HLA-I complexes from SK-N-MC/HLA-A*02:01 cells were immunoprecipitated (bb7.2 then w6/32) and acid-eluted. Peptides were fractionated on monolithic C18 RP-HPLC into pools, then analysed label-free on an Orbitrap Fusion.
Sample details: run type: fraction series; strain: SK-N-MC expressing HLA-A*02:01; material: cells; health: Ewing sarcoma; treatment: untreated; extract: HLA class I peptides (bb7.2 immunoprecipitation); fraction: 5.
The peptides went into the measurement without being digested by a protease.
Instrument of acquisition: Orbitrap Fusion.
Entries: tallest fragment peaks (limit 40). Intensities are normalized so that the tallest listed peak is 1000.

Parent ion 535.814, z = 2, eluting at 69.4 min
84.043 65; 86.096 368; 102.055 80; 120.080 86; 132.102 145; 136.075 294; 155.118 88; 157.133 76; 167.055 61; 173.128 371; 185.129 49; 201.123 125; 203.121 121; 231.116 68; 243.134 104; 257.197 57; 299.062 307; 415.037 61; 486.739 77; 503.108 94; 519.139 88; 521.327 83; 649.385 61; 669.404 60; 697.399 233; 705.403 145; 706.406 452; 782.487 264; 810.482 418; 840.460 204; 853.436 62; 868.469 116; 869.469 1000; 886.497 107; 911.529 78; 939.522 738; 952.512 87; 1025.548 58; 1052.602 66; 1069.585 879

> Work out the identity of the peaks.
132.102: y1, 886.497: y7, 185.129: b2, 697.399: b6, 810.482: b7, 939.522: b8, 243.134: y2-H2O, 869.469: y7-NH3, 157.133: a2, 669.404: a6, 782.487: a7, 911.529: a8, 84.043: E-H2O immonium, 86.096: L/I immonium, 102.055: E immonium

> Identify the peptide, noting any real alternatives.
ALLRENLEL
Assignment confidence: highly likely, 95%
Lower-ranked matches: -